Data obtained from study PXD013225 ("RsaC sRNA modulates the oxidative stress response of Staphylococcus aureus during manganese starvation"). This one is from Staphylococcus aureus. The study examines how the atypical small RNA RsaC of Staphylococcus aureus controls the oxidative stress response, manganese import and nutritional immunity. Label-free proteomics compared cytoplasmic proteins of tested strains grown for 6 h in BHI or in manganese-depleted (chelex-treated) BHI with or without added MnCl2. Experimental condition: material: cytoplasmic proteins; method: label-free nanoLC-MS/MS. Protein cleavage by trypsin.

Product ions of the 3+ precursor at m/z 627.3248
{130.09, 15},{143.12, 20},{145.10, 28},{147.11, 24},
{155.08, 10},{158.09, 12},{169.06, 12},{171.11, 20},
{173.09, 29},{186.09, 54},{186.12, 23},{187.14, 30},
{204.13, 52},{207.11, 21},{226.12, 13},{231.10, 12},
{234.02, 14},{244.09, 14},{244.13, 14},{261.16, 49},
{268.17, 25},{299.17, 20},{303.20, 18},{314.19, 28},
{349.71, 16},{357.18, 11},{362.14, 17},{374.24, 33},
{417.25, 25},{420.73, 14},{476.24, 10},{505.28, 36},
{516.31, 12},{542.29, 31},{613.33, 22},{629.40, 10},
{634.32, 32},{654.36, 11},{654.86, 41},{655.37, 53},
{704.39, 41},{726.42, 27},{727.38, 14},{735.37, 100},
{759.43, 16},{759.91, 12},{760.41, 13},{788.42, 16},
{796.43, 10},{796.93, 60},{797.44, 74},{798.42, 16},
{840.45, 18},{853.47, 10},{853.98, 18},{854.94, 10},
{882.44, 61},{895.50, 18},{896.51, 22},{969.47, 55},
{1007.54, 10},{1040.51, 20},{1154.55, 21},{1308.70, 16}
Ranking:
  IGKDQIANASFTEMLNK (almost certain, 99%)
Modified residues: none; Elemental formula: C81H134N22O27S; Monoisotopic mass: 1878.9509 Da; Matched intensity: 47%; Cleavages seen: 12 of 16; Protein: Foldase protein PrsA (prsA, P60747); Protein positions: 50-66; Observed mass: 1878.953 Da; Stretches of unproven order: I1-G2, K3-Q5, I6-A7
Identified fragments:
{130.09, 15} <y1-NH3>,{143.12, 20} <a2>,{145.10, 28} <?>,{147.11, 24} <y1>,
{155.08, 10} <?>,{158.09, 12} <AN-CO internal>,{169.06, 12} <?>,{171.11, 20} <b2>,
{173.09, 29} <?>,{186.09, 54} <AN internal>,{186.12, 23} <GK internal>,{187.14, 30} <?>,
{204.13, 52} <?>,{207.11, 21} <?>,{226.12, 13} <?>,{231.10, 12} <TE internal>,
{234.02, 14} <?>,{244.09, 14} <DQ internal>,{244.13, 14} <y2-NH3>,{261.16, 49} <y2>,
{268.17, 25} <?>,{299.17, 20} <IAN internal>,{303.20, 18} <?>,{314.19, 28} <?>,
{349.71, 16} <?>,{357.18, 11} <DQI internal>,{362.14, 17} <TEM internal>,{374.24, 33} <y3>,
{417.25, 25} <?>,{420.73, 14} <b8++>,{476.24, 10} <y8-H2O++>,{505.28, 36} <y4>,
{516.31, 12} <?>,{542.29, 31} <b5>,{613.33, 22} <?>,{629.40, 10} <?>,
{634.32, 32} <y5>,{654.36, 11} <?>,{654.86, 41} <?>,{655.37, 53} <?>,
{704.39, 41} <?>,{726.42, 27} <b7>,{727.38, 14} <?>,{735.37, 100} <y6>,
{759.43, 16} <?>,{759.91, 12} <?>,{760.41, 13} <?>,{788.42, 16} <?>,
{796.43, 10} <?>,{796.93, 60} <?>,{797.44, 74} <?>,{798.42, 16} <?>,
{840.45, 18} <b8>,{853.47, 10} <?>,{853.98, 18} <?>,{854.94, 10} <?>,
{882.44, 61} <y7>,{895.50, 18} <?>,{896.51, 22} <?>,{969.47, 55} <y8>,
{1007.54, 10} <?>,{1040.51, 20} <y9>,{1154.55, 21} <y10>,{1308.70, 16} <?>
Further peaks fit a co-eluting peptide: ATIGQVGNLQHELVNVGK (3+, m/z 626.35): 173.09 [b2], 204.13 [y2], 303.20 [y3], 417.25 [y4], 516.31 [y5], 629.40 [y6], 895.50 [y8]